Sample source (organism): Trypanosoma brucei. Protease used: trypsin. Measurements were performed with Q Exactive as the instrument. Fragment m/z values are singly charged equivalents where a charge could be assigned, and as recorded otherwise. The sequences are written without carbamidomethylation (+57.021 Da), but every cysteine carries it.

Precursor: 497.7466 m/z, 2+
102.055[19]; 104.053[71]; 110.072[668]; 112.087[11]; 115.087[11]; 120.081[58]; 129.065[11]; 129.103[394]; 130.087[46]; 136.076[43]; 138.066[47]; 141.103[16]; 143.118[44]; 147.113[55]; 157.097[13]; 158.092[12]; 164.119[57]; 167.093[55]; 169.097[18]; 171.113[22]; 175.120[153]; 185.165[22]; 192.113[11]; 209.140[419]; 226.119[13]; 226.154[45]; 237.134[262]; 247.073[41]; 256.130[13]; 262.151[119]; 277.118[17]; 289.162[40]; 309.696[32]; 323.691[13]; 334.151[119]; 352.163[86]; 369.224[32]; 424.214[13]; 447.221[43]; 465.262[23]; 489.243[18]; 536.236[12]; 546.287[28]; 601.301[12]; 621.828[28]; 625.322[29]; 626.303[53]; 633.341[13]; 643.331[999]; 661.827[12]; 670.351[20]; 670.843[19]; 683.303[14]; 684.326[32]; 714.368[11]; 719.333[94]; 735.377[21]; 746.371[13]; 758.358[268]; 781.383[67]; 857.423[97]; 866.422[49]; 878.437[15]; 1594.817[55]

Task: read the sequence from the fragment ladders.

The precursor m/z of 497.7466 at charge 2+ translates to a neutral mass of 993.479 Da.

y series, C-terminal end first, starting from the mass of water plus a proton (19.018):
y1 175.120: +156.102 = R
y ion 546.287: +371.167 = an unresolved gap
y ion 643.331: +97.044 = P
y ion 758.358: +115.027 = D
y ion 857.423: +99.065 = V
Subtract the last y ion from the whole peptide (MH+): 137.06 = H

b ions, from the N-terminus, starting at a proton (1.007):
b2 237.134: +236.127 = a gap (could be H + V, in either order)
b3 352.163: +115.029 = D

Sequence with mass gaps: HVDP{371.167}R.

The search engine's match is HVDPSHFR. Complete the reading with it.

SHF accounts for the 371.167 gap (calc. 371.159).
Total: 993.478 Da calculated, 993.479 Da from the precursor.

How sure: 99%
Ion assignments:
mz,ion
643.331,y5
110.072,imm H
209.140,a2
758.358,y6
237.134,b2
175.120,y1
334.151,b3-H2O
857.423,y7
352.163,b3
120.081,imm F
626.303,y5-NH3
625.322,y5-H2O
546.287,y4
158.092,y1-NH3
112.087,imm R-NH3